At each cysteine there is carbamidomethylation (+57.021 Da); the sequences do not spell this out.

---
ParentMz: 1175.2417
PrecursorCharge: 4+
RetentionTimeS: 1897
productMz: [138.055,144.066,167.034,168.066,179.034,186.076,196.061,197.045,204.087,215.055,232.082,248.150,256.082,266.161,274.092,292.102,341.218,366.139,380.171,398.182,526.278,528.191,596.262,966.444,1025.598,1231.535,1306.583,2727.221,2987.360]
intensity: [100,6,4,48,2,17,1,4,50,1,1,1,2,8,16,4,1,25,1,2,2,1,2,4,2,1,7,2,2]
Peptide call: no confident match

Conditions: The material is from Equus caballus. Recorded for this sample: material: synovial fluid; health: osteochondrosis; extract: ProteoMiner low-abundance protein enrichment, on-bead tryptic digest. Peptides were produced with trypsin as the protease. The spectra were recorded on Q Exactive.